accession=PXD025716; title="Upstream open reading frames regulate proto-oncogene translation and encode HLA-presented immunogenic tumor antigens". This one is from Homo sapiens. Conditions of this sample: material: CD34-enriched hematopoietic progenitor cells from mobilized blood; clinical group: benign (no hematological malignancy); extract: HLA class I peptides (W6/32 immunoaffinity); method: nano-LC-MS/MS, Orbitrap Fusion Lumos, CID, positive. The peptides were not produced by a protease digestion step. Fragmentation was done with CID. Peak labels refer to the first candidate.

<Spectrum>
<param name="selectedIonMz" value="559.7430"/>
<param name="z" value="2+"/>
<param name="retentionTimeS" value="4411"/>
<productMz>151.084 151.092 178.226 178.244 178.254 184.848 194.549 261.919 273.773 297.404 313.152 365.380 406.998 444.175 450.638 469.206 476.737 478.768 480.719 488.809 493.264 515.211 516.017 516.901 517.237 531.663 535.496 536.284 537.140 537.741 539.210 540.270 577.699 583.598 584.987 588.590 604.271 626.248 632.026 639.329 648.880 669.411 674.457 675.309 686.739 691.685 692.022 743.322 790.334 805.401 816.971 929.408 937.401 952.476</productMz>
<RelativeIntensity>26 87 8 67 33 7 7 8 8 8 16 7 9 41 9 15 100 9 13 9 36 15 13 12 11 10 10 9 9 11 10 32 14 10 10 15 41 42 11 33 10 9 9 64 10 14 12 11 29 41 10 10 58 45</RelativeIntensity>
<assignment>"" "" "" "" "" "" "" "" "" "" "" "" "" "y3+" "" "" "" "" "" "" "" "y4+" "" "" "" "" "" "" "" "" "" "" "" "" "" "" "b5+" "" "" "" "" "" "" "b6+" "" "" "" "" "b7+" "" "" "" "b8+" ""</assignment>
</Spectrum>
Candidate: QEQAFADFY [very likely, 90%]
Chemical formula: C52H67N11O17 | Calculated mass: 1117.4716 Da | Error: -0.2 ppm | Protein: Sorting nexin-2 (SNX2, O60749) | Protein positions: 379-387 | Species: Homo sapiens | Observed mass: 1117.471 Da | Order not shown by the fragments: Q1-F5